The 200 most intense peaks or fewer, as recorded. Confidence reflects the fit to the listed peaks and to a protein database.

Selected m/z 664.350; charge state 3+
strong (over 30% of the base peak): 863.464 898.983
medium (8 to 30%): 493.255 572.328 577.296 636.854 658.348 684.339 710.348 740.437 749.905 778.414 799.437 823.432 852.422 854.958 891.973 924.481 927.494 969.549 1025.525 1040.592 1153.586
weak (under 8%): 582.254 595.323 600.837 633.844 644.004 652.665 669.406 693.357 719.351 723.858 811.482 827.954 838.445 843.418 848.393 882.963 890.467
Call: H[+57.0215]AQVPEEARELEKELR
Match confidence: 50%
Lower-ranked matches: [+57.0215]-HAQVPEEARELEKELR [20%]
Localization is not certain.
Measured neutral mass: 1990.028 Da
Ion assignments under the best match: 898.98 [y15++], 863.46 [y14++], 658.35 [precursor-H2O+++], 749.91 [y12++], 799.44 [y13++], 852.42 [b14++], 572.33 [y9++], 854.96 [y14-NH3++], 493.26 [b4+], 636.85 [y10++], 890.47 [y15-NH3++], 843.42 [b14-H2O++], 723.86 [b12++], 848.39 [b7+], 719.35 [b6+]

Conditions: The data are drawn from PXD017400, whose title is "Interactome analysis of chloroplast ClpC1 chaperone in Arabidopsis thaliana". Derived from Arabidopsis thaliana. Experimental condition: material: rosette leaf, StrepTactin affinity eluate. The protease here was trypsin. Which instrument? Q Exactive.